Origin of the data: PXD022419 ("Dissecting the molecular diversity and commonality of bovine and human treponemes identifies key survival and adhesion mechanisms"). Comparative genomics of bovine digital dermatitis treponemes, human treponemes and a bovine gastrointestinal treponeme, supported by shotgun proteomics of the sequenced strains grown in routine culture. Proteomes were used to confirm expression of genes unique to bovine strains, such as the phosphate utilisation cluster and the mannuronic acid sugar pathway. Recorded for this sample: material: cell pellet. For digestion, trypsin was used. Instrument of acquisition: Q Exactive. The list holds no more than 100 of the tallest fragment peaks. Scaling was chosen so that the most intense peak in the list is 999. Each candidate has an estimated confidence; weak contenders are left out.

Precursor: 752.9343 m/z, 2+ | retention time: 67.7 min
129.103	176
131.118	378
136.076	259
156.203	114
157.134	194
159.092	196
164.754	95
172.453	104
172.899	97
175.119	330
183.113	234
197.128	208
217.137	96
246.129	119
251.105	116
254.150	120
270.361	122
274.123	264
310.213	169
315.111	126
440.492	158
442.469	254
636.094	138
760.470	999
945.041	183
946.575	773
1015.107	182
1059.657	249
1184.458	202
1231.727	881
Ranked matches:
1. LC[Carbamidomethyl]ATLSVPVLLYR, probability 90%
Modifications: carbamidomethylation on C2 | Explained intensity: 56% | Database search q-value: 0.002 | Measured neutral mass: 1503.854 Da
Marked peaks: 175.119 (y1) | 760.470 (y6) | 946.575 (y8) | 1059.657 (y9) | 1231.727 (y11) | 274.123 (b2) | 246.129 (a2) | 197.128 (internal VP) | 310.213 (internal PVL) | 136.076 (imm(Y))